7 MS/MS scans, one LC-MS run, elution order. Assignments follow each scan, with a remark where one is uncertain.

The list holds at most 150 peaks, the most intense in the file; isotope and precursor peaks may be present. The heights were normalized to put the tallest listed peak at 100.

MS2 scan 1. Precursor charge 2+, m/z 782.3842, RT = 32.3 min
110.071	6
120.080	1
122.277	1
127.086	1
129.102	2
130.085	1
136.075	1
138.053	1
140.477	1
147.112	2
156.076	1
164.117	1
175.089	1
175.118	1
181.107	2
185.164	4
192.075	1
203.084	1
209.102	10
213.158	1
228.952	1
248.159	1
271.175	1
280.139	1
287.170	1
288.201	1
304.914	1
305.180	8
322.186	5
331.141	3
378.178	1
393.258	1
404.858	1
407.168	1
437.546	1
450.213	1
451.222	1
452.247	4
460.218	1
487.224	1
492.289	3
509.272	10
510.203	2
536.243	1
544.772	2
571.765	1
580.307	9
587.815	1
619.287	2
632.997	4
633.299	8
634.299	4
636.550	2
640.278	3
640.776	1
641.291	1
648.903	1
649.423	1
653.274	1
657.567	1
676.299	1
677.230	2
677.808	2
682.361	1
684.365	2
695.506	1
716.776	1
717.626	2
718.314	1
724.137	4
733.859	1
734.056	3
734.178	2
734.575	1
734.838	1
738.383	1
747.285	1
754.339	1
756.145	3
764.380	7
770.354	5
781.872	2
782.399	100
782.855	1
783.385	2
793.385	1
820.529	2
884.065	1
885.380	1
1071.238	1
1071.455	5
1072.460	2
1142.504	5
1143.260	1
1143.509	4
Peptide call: VIAHAWDHPSAC(cam)AK at M+1
Est. probability: 99%
Elemental formula: C69H103N21O19S; Explained intensity: 23%; Backbone bonds with an ion: 10 of 13; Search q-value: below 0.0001; Protein match: pyruvate carboxylase (MEDL_25754, A0A8S3RTJ0); Precursor neutral mass: 1562.754 Da (M+1 peak); Order not fixed by the main ion series: V1-I2, S10-A11, C12-A13
Ion assignments:
- 110.071: immonium H
- 129.102: y1-H2O
- 130.085: y1-NH3
- 147.112: y1
- 185.164: a2
- 213.158: b2
- 280.139: int(AHA)
- 322.186: int(IAH)
- 378.178: y3
- 492.289: b5
- 510.203: int(HAWD)
- 536.243: y5
- 633.299: y6
- 634.299: y6 isotope
- 640.278: y11++
- 640.776: y11++ isotope
- 770.354: y7
- 781.872: prec++
- 793.385: b7
- 885.380: y8
- 1071.455: y9
- 1072.460: y9 isotope
- 1142.504: y10
- 1143.509: y10 isotope

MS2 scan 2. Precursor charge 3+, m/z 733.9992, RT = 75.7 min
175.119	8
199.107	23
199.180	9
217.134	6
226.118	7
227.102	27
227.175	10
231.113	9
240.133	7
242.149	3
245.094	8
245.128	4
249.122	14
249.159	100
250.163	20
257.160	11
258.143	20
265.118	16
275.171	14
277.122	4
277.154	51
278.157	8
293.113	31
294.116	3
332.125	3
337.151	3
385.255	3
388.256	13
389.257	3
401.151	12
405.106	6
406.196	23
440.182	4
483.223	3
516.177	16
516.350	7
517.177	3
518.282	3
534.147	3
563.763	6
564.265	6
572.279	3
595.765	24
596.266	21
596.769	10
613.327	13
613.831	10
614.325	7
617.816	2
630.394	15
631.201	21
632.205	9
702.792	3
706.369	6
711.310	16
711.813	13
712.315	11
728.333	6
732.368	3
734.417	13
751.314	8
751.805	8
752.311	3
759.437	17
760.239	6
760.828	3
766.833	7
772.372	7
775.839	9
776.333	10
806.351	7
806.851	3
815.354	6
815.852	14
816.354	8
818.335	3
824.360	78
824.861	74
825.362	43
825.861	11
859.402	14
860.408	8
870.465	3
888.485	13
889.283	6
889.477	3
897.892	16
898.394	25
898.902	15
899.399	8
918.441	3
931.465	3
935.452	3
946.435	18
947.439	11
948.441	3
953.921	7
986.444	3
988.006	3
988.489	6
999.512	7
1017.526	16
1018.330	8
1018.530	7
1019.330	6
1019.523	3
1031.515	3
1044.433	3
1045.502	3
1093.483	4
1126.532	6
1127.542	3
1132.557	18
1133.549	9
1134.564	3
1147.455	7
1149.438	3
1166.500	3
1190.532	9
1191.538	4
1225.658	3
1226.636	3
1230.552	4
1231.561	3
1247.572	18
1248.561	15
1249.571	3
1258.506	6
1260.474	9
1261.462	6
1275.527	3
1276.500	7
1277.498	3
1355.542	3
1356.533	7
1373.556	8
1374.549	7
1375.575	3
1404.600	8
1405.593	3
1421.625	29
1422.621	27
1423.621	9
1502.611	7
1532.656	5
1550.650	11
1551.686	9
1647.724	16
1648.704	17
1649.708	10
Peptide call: IYEFPEC(pam)DDEEENKLQK
Est. probability: 90%
Elemental formula: C95H142N22O36S; Mass error: +3.6 ppm; Explained intensity: 66%; Backbone bonds with an ion: 14 of 16; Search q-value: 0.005; Protein match: SEPT7 (MEDL_45425, A0A8S3TVI5); Precursor neutral mass: 2198.976 Da; Order not fixed by the main ion series: I1-Y2, Q16-K17
Ion assignments:
- 199.107: int(PE-CO)
- 217.134: int(FP-CO)
- 227.102: int(PE)
- 242.149: int(LQ)
- 245.128: int(FP)
- 249.159: a2
- 250.163: a2 isotope
- 257.160: y2-H2O
- 258.143: y2-NH3
- 265.118: int(YE-CO)
- 275.171: y2
- 277.154: b2
- 278.157: b2 isotope
- 293.113: int(YE)
- 294.116: int(YE) isotope
- 388.256: y3
- 389.257: y3 isotope
- 401.151: int(PEC(pam))
- 405.106: int(C(pam)DD)
- 406.196: b3
- 440.182: int(YEF)
- 516.177: int(PEC(pam)D)
- 516.350: y4
- 517.177: int(PEC(pam)D) isotope
- 534.147: int(EC(pam)DD)
- 630.394: y5
- 631.201: int(PEC(pam)DD)
- 632.205: int(PEC(pam)DD) isotope
- 702.792: y11-NH3++
- 711.310: y11++
- 711.813: y11++ isotope
- 712.315: y11++ 2nd isotope
- 728.333: prec-NH3+++
- 759.437: y6
- 766.833: y12-H2O++
- 775.839: y12++
- 815.354: y13-H2O++
- 815.852: y13-NH3++
- 816.354: y13-NH3++ isotope
- 824.360: y13++
- 824.861: y13++ isotope
- 825.362: y13++ 2nd isotope
- 825.861: y13++ 3rd isotope
- 870.465: y7-H2O
- 888.485: y7
- 897.892: y14++
- 898.394: y14++ isotope
- 898.902: y14++ 2nd isotope
- 899.399: y14++ 3rd isotope
- 953.921: y15-NH3++
- 999.512: y8-H2O
- 1017.526: y8
- 1018.530: y8 isotope
- 1132.557: y9
- 1230.552: y10-NH3
- 1231.561: y10-NH3 isotope
- 1247.572: y10
- 1404.600: y11-NH3
- 1405.593: y11-NH3 isotope
- 1421.625: y11
- 1422.621: y11 isotope
- 1423.621: y11 2nd isotope
- 1532.656: y12-H2O
- 1550.650: y12
- 1647.724: y13

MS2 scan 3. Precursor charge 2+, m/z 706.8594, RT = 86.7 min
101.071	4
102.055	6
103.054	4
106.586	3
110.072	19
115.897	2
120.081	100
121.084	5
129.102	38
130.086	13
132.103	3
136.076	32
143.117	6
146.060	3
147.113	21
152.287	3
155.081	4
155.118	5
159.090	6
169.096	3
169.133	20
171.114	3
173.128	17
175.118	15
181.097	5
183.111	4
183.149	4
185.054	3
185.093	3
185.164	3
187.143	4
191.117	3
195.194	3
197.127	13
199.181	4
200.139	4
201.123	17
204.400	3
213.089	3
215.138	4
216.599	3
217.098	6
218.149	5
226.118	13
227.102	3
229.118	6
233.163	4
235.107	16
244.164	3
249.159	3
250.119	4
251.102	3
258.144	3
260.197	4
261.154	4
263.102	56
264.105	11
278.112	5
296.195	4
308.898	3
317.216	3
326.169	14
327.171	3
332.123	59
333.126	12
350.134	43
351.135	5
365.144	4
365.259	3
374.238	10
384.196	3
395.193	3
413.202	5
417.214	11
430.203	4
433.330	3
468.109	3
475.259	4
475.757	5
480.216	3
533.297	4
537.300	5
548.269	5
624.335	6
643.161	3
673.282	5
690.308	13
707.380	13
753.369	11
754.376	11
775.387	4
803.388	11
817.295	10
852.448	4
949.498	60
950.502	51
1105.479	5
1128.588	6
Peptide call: FDSIPVESYNIK at M+1
Est. probability: 99%
Elemental formula: C65H98N14O21; Explained intensity: 71%; Backbone bonds with an ion: 10 of 11; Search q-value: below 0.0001; Precursor neutral mass: 1411.704 Da (M+1 peak); Order not fixed by the main ion series: F1-D2
Ion assignments:
- 102.055: immonium E
- 120.081: immonium F
- 121.084: immonium F isotope
- 129.102: y1-H2O
- 130.086: y1-NH3
- 136.076: immonium Y
- 147.113: y1
- 169.133: int(PV-CO)
- 173.128: int(SI-CO)
- 183.111: int(SI-H2O)
- 197.127: int(PV)
- 201.123: int(SI)
- 229.118: int(VE)
- 235.107: a2
- 250.119: int(YN-CO)
- 251.102: int(SY)
- 260.197: y2
- 263.102: b2
- 264.105: b2 isotope
- 278.112: int(YN)
- 326.169: int(PVE)
- 327.171: int(PVE) isotope
- 332.123: b3-H2O
- 333.126: b3-H2O isotope
- 350.134: b3
- 351.135: b3 isotope
- 365.144: int(SYN)
- 374.238: y3
- 413.202: int(DSIP)
- 537.300: y4
- 624.335: y5
- 690.308: int(PVESYN)
- 753.369: y6
- 754.376: y6 isotope
- 852.448: y7
- 949.498: y8
- 950.502: y8 isotope

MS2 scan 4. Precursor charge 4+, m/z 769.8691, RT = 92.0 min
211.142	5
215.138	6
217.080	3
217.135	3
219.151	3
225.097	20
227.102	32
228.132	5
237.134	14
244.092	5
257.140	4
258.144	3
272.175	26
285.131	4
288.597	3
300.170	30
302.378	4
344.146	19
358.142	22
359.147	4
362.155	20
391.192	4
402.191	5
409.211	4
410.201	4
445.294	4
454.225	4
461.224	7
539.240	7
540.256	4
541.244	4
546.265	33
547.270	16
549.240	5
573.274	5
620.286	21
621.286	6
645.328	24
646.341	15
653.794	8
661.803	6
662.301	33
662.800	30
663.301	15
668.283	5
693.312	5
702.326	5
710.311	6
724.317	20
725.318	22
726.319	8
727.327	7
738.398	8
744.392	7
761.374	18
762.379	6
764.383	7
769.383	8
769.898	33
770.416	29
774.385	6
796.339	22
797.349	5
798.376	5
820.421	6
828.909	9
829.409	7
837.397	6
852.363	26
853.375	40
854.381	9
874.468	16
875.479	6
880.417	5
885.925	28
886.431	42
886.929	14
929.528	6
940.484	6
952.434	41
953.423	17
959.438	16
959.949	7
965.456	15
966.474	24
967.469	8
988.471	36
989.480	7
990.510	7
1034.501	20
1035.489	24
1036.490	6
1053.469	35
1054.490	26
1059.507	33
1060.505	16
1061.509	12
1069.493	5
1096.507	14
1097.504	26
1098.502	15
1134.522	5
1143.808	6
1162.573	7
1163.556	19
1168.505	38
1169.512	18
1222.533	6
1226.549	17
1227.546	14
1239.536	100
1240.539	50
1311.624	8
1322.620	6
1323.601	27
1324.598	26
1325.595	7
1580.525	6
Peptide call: SHHVAFSAELTHPIENM(ox)VADEVVHFDK at M+1
Est. probability: 80%
Other contenders: SHHVAFSAELTHPIEN(deam)M(ox)VADEVVHFDK [20%]
Protein match: Heavy metal-binding protein HIP (MEDL_16666, A0A8S3R300); Precursor neutral mass: 3075.447 Da (M+1 peak)
Ion assignments, taking the likeliest candidate:
- 225.097: b2
- 344.146: b3-H2O
- 362.155: b3
- 391.192: y3-H2O
- 409.211: y3
- 410.201: b8-H2O++
- 454.225: int(PIEN)
- 461.224: b4
- 540.256: b10++
- 546.265: y4
- 547.270: y4 isotope
- 645.328: y5
- 744.392: y6
- 764.383: b14++
- 828.909: b15++
- 829.409: b15++ isotope
- 837.397: b8
- 885.925: b16++
- 886.431: b16++ isotope
- 886.929: b16++ 2nd isotope
- 959.438: b17++
- 988.471: y8
- 989.480: y8 isotope
- 1035.489: b19-H2O++
- 1059.507: y9
- 1060.505: y9 isotope
- 1061.509: y9 2nd isotope
- 1162.573: b11-H2O

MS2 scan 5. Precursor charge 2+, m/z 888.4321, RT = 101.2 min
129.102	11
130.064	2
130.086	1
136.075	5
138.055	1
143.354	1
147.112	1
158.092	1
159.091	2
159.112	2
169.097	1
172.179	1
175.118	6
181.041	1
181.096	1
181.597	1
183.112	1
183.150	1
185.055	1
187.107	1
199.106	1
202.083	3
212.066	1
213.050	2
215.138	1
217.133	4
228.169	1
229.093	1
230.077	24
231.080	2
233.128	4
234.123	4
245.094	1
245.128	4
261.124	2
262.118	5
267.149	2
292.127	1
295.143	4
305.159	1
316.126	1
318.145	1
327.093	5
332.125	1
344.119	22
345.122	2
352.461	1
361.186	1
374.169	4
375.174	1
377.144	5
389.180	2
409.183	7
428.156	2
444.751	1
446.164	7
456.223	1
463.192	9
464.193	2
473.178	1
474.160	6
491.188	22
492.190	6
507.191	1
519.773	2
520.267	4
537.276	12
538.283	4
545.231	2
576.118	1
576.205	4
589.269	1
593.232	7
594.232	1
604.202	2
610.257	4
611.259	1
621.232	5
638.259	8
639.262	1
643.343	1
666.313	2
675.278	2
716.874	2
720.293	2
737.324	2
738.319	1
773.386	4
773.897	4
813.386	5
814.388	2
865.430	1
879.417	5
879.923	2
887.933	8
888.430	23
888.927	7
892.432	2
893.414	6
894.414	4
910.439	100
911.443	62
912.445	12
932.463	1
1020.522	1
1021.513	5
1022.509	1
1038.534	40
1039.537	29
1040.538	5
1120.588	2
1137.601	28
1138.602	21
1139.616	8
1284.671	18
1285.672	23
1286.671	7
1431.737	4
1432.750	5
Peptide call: NDNFFVKPFESQFR at M+1
Est. probability: 99%
Elemental formula: C83H115N21O23; Explained intensity: 85%; Backbone bonds with an ion: 10 of 13; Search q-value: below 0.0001; Protein match: CRYAB (MEDL_63267, A0A8S3VBZ7); Precursor neutral mass: 1774.850 Da (M+1 peak); Order not fixed by the main ion series: N1-D2, S11-F13
Ion assignments:
- 158.092: y1-NH3
- 175.118: y1
- 202.083: a2
- 212.066: b2-H2O
- 213.050: b2-NH3
- 217.133: int(PF-CO)
- 228.169: int(VK)
- 230.077: b2
- 231.080: b2 isotope
- 234.123: int(NF-CO)
- 245.128: int(PF)
- 262.118: int(NF)
- 267.149: int(FF-CO)
- 295.143: int(FF)
- 305.159: y2-NH3
- 316.126: a3
- 327.093: b3-NH3
- 344.119: b3
- 345.122: b3 isotope
- 374.169: int(PFE)
- 375.174: int(PFE) isotope
- 377.144: int(DNF)
- 409.183: int(NFF)
- 463.192: a4
- 464.193: a4 isotope
- 473.178: b4-H2O
- 474.160: b4-NH3
- 491.188: b4
- 492.190: b4 isotope
- 519.773: y8++
- 537.276: y4
- 538.283: y4 isotope
- 610.257: a5
- 611.259: a5 isotope
- 621.232: b5-NH3
- 638.259: b5
- 639.262: b5 isotope
- 666.313: y5
- 720.293: b6-NH3
- 737.324: b6
- 813.386: y6
- 814.388: y6 isotope
- 879.417: prec-NH3++
- 879.923: prec-NH3++ isotope
- 887.933: prec++
- 888.430: prec++ isotope
- 888.927: prec++ 2nd isotope
- 892.432: y7-H2O
- 893.414: y7-NH3
- 894.414: y7-NH3 isotope
- 910.439: y7
- 911.443: y7 isotope
- 912.445: y7 2nd isotope
- 1020.522: y8-H2O
- 1021.513: y8-NH3
- 1022.509: y8-NH3 isotope
- 1038.534: y8
- 1039.537: y8 isotope
- 1040.538: y8 2nd isotope
- 1137.601: y9
- 1138.602: y9 isotope
- 1284.671: y10
- 1285.672: y10 isotope
- 1286.671: y10 2nd isotope
- 1431.737: y11
- 1432.750: y11 isotope

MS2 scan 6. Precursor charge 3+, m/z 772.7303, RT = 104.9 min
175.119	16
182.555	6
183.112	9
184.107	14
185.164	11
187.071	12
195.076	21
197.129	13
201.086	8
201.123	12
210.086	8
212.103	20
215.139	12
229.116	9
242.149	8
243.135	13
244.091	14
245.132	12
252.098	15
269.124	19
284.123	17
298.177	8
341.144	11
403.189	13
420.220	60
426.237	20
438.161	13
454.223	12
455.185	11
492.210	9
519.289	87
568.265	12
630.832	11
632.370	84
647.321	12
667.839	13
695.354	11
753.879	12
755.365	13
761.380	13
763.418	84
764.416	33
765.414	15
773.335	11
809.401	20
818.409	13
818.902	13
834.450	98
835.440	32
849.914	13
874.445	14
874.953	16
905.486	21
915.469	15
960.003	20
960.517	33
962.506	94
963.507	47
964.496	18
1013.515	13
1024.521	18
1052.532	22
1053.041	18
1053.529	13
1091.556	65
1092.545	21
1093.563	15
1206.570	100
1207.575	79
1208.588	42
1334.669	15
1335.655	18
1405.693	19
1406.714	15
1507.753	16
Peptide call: NPGEGIIQTAKDEGAAMIVTGSR at M+1
Est. probability: 95%
Elemental formula: C96H163N29O35S; Explained intensity: 75%; Backbone bonds with an ion: 17 of 22; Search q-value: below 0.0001; Protein match: UspA domain-containing protein (MEDL_14595, A0A8S3QZ01); Precursor neutral mass: 2315.169 Da (M+1 peak); Order not fixed by the main ion series: N1-P2, E4-G5, I7-Q8, T20-S22
Ion assignments:
- 175.119: y1
- 183.112: int(VT-H2O)
- 184.107: a2
- 187.071: int(GE)
- 195.076: b2-NH3
- 201.123: int(VT)
- 212.103: b2
- 242.149: int(IQ)
- 244.091: int(GEG)
- 245.132: int(MI)
- 252.098: b3-NH3
- 269.124: b3
- 284.123: int(PGE)
- 341.144: int(PGEG)
- 403.189: y4-NH3
- 420.220: y4
- 438.161: b5-NH3
- 455.185: b5
- 519.289: y5
- 568.265: b6
- 632.370: y6
- 667.839: y13++
- 753.879: y15++
- 763.418: y7
- 764.416: y7 isotope
- 765.414: y7 2nd isotope
- 809.401: b8
- 834.450: y8
- 874.445: y17++
- 874.953: y17++ isotope
- 905.486: y9
- 962.506: y10
- 963.507: y10 isotope
- 1052.532: y21++
- 1053.041: y21++ isotope
- 1091.556: y11
- 1092.545: y22-NH3++
- 1206.570: y12
- 1207.575: y12 isotope
- 1208.588: y12 2nd isotope
- 1334.669: y13
- 1335.655: b13-H2O
- 1405.693: y14

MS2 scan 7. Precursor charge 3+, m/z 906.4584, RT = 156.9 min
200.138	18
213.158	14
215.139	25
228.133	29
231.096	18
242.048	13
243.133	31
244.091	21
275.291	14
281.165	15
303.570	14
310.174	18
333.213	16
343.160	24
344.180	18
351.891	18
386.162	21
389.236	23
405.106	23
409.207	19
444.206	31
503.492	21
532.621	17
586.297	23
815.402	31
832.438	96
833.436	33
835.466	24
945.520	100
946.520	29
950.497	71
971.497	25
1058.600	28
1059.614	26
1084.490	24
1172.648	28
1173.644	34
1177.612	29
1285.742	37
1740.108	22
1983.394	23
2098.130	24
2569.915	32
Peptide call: IETELNDIC(cam)DEVINLLDTNLIEK at M+1
Est. probability: 85%
Elemental formula: C116H194N28O44S; Explained intensity: 51%; Backbone bonds with an ion: 9 of 22; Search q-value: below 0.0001; Protein match: YWHAB_Q_Z (MEDL_42396, A0A8S3TET0); Precursor neutral mass: 2716.353 Da (M+1 peak); Order not fixed by the main ion series: I1-E2, E4-L5, N6-V12, D17-L20, I21-K23
Ion assignments:
- 215.139: a2
- 243.133: b2
- 343.160: int(LND)
- 344.180: b3
- 389.236: y3
- 405.106: int(C(cam)DE)
- 444.206: int(LDTN)
- 586.297: b5
- 815.402: y7-NH3
- 832.438: y7
- 833.436: y7 isotope
- 945.520: y8
- 946.520: y8 isotope
- 1058.600: y9
- 1172.648: y10
- 1173.644: y10 isotope
- 1285.742: y11

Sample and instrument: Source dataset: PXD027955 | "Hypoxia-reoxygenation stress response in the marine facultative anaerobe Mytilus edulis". The sample was obtained from Mytilus edulis. Experimental condition: material: digestive gland mitochondria; extract: phosphoprotein enrichment; treatment: normoxic control. Proteins were proteolysed with trypsin. The experiment used Q Exactive as its mass spectrometer.